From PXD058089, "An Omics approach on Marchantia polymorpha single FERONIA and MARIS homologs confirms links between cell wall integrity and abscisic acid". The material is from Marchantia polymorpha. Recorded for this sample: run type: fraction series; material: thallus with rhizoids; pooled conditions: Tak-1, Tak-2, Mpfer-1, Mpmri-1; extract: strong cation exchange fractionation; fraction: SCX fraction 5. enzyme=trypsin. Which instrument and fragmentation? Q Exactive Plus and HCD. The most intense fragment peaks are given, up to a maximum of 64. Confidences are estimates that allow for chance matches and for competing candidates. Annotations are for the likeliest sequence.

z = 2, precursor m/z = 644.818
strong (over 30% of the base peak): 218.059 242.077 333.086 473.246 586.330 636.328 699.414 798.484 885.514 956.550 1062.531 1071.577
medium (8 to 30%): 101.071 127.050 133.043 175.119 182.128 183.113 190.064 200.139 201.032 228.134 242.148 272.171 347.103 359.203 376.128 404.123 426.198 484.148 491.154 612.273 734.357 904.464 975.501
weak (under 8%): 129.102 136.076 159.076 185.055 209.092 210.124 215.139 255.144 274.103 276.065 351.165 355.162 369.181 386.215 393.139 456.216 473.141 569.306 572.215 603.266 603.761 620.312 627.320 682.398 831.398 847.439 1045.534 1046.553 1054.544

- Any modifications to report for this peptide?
  Yes (carbamidomethylation on C2).

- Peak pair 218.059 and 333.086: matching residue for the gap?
  The gap is 115.027, which matches aspartate (D), residue mass 115.027.

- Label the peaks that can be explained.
  133.043 is imm. C(cam); 159.076 is int. AS; 175.119 is y1; 190.064 is a2; 200.139 is int. LN-CO; 218.059 is b2; 228.134 is int. LN; 255.144 is y2-NH3; 272.171 is y2; 274.103 is int. DAS; 276.065 is int. C(cam)D; 333.086 is b3; 347.103 is int. C(cam)DA; 359.203 is y3; 376.128 is a4; 404.123 is b4; 456.216 is y4-NH3; 473.141 is b5-H2O; 473.246 is y4; 491.154 is b5; 569.306 is y5-NH3; 572.215 is b6-H2O; 586.330 is y5; 699.414 is y6; 798.484 is y7; 885.514 is y8; 956.550 is y9; 1054.544 is y10-NH3; 1071.577 is y10

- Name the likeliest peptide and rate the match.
    GC(cam)DASVLLNSPR [99%]

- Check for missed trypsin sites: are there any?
  Missed cleavages: none.

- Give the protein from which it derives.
  Peroxidase (AXG93_3593s1030, A0A176WTZ3), residues 74 to 85; the same sequence is also encoded elsewhere (other genes: 4).